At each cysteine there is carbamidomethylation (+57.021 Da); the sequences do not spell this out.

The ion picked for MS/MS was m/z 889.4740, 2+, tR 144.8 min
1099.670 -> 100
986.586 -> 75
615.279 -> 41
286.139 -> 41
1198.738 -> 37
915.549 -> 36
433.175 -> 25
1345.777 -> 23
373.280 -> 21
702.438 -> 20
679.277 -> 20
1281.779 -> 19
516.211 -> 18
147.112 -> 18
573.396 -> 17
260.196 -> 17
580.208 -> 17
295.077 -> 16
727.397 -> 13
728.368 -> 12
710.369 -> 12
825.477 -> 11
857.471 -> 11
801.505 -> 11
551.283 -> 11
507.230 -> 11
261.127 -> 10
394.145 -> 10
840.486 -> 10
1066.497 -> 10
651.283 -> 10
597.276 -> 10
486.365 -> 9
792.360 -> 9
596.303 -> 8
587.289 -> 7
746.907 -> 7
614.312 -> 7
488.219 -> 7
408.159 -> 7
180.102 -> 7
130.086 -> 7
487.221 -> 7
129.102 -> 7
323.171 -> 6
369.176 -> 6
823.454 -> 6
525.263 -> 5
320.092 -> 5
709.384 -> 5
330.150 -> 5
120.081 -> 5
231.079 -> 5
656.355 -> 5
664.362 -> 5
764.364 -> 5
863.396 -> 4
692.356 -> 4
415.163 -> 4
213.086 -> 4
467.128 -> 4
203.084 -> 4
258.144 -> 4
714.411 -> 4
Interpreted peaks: 129.10 (y1-H2O), 130.09 (y1-NH3), 147.11 (y1), 258.14 (a3), 260.20 (y2), 261.13 (int(LM[+15.9949])), 286.14 (b3), 295.08 (int(M[+15.9949]M[+15.9949])), 369.18 (b4-CH4SO), 373.28 (y3), 394.15 (int(M[+15.9949]M[+15.9949]V)), 408.16 (int(LM[+15.9949]M[+15.9949])), 415.16 (b4-H2O), 433.18 (b4), 486.37 (y4), 507.23 (int(LM[+15.9949]M[+15.9949]V)), 516.21 (b5-CH4SO), 573.40 (y5), 580.21 (b5), 615.28 (b6-CH4SO), 651.28 (a6), 679.28 (b6), 702.44 (y6), 728.37 (b7-CH4SO), 746.91 (y13 2+), 764.36 (a7), 792.36 (b7), 801.51 (y7), 857.47 (prec-CH4SO 2+), 863.40 (b8), 915.55 (y8), 986.59 (y9), 1099.67 (y10), 1198.74 (y11), 1281.78 (y12-CH4SO), 1345.78 (y12)
Proposed sequence: GDLM[+15.9949]M[+15.9949]VLANVESLLIK, secure
Modified residues: oxidation on M4 and oxidation on M5
Chemical formula: C77H136N18O25S2
Error: -1.7 ppm
Share of listed intensity explained: 79%
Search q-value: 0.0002
Measured neutral mass: 1776.933 Da
Order not fixed by the main ion series: G1-L3

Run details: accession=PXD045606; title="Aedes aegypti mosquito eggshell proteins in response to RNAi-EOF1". Species: Aedes aegypti aegypti. Aedes aegypti females were injected with dsRNA against eggshell organizing factor 1 (EOF1) or a firefly luciferase control, then blood fed. Eggshells from mature follicles were isolated and their proteins compared by proteomics to find proteins changed by EOF1 knockdown. Sample conditions: material: eggshell from mature ovarian follicles; extract: 6 M guanidine hydrochloride extraction, gel band; time: 4 days after blood meal. Enzyme: trypsin. The mass spectrometer was Q Exactive Plus.